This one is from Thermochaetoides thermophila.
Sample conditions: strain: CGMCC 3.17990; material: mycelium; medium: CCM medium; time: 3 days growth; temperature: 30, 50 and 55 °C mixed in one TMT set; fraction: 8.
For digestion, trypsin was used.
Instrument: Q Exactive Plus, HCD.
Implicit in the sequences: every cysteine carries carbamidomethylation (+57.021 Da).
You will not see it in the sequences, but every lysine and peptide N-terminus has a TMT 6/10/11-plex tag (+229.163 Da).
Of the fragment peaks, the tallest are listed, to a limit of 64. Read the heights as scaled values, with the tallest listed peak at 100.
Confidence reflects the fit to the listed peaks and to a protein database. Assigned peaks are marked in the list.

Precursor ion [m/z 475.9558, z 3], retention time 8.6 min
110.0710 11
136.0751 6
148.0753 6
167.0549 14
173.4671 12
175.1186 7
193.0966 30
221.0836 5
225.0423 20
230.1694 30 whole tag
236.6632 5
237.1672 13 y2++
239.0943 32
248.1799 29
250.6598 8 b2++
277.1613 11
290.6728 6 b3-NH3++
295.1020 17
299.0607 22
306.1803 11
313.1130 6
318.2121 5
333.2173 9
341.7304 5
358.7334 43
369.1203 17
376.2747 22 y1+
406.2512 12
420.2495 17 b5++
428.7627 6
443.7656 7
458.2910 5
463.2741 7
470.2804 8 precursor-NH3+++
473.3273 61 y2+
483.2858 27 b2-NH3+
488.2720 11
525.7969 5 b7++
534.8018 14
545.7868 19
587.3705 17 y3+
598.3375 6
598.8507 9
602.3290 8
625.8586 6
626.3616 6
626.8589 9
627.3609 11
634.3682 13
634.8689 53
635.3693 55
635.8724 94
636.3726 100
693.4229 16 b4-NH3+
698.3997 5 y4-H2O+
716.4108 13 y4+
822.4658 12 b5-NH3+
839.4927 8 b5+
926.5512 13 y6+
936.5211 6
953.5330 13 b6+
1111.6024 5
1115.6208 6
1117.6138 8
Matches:
- NRPIENPK	very strong, 99%
Molecular formula: C57[13C]8H110N16[15N]2O17
Calculated mass: 1424.8505 Da
Precursor mass error: -3.5 ppm
Explained intensity: 27%
Bonds covered: 5 of 7
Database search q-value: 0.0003
Precursor neutral mass: 1424.846 Da